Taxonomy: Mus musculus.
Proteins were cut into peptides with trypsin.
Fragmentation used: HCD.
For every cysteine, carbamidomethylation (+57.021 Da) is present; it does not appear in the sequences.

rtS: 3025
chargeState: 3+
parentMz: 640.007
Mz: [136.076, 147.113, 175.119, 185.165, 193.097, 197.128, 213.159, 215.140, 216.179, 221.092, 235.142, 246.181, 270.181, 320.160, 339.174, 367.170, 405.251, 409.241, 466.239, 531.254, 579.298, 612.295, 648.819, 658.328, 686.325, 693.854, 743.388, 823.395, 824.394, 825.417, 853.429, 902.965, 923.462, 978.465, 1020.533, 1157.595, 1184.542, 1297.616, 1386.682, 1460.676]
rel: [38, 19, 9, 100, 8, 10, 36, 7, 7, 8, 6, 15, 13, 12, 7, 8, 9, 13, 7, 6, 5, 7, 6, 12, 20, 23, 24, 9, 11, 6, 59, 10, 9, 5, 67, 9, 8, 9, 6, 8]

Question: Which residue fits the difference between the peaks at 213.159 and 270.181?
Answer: Here the gap is 57.022, a match for glycine (G) with its residue mass of 57.021.

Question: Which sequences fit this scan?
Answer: IVGYVGTAHPGEASGIYVK
Conf.: almost certain
Competing matches: none

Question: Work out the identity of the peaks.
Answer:
m/z 136.076: imm. Y
m/z 147.113: y1
m/z 185.165: a2
m/z 193.097: internal GY-CO
m/z 213.159: b2
m/z 221.092: internal GY
m/z 246.181: y2
m/z 270.181: b3
m/z 320.160: internal VGY
m/z 367.170: internal GTAH
m/z 409.241: y3
m/z 579.298: y11++
m/z 693.854: y14++
m/z 743.388: y15++
m/z 853.429: y17++
m/z 902.965: y18++
m/z 1020.533: y10
m/z 1157.595: y11

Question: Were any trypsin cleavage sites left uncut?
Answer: It has none.

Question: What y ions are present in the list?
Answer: y1, y2, y3, y10, y11, y14, y15, y17 and y18.

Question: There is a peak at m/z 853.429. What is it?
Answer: The ion y17++ gives the peak at m/z 853.429; it corresponds to the last 17 residues (GYVGTAHPGEASGIYVK), charge 2+.